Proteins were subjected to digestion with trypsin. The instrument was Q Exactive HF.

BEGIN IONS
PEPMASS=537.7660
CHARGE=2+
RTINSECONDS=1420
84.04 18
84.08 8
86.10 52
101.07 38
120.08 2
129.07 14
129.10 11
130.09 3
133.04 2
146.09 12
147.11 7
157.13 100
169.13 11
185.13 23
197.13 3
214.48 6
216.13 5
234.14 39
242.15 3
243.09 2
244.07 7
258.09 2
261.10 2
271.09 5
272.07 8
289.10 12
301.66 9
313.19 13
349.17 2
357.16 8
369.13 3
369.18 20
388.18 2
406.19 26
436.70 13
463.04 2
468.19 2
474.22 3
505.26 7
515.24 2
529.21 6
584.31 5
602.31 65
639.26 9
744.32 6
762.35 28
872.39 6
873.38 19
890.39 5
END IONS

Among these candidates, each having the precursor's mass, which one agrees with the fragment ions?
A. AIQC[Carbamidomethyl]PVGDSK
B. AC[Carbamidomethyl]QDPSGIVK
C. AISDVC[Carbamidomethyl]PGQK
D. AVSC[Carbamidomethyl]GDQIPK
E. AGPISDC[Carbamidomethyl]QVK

A (AIQC[Carbamidomethyl]PVGDSK).

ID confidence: 99%
What each peak is:
Imm-Q-NH3 84.04
Imm-K-NH3 84.08
Imm-L/I 86.10
Imm-Q 101.07
y1-H2O 129.10
y1-NH3 130.09
Imm-C(cam) 133.04
y1 147.11
a2 157.13
internal PV-CO 169.13
b2 185.13
internal PV 197.13
y2-H2O 216.13
y2 234.14
internal IQ 242.15
internal C[Carbamidomethyl]P 258.09
internal QC[Carbamidomethyl]-CO 261.10
internal QC[Carbamidomethyl] 289.10
y6++ 301.66
b3 313.19
y3 349.17
internal C[Carbamidomethyl]PV 357.16
internal PVGD 369.18
y4-H2O 388.18
y4 406.19
y8-H2O++ 436.70
y5 505.26
y6-H2O 584.31
y6 602.31
y7 762.35
y8-H2O 872.39
y8-NH3 873.38
y8 890.39